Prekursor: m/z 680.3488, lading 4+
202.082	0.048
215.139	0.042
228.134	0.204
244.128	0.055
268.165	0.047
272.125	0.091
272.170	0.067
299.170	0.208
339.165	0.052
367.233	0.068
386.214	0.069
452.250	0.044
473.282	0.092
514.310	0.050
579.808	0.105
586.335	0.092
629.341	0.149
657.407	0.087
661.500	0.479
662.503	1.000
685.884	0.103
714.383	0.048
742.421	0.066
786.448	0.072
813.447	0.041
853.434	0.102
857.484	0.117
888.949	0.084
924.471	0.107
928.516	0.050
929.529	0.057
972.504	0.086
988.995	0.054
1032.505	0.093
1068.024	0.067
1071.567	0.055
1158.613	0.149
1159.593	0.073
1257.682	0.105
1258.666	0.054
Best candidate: INALTAASEAAC(cys)LIVSVDETIKNPR, 0.85; another sequence or form, 0.15
Precursor error: -2.5 ppm
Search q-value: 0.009
Source protein: T-complex protein 1 subunit eta (CCT7, Q99832)
Taxon: Homo sapiens
Observed mass: 2717.366 Da
Order not shown by the fragments: I1-N2, L4-A6, C12-L13, E19-I21, P24-R25
Labelled peaks: 272.170 (y2), 386.214 (y3), 514.310 (y4), 857.484 (y7), 972.504 (y8), 1071.567 (y9), 1158.613 (y10), 579.808 (y10++), 1257.682 (y11), 629.341 (y11++), 685.884 (y12++), 853.434 (y14++), 888.949 (y15++), 924.471 (y16++), 988.995 (y17++), 1032.505 (y18++), 1068.024 (y19++), 228.134 (b2), 299.170 (b3), 215.139 (LT internal), 244.128 (TAA internal), 272.125 (EAA internal)

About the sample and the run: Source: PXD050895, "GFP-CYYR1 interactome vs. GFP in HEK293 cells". This one is from Homo sapiens. Proteins were proteolysed with trypsin. These are HCD spectra acquired on Q Exactive HF-X.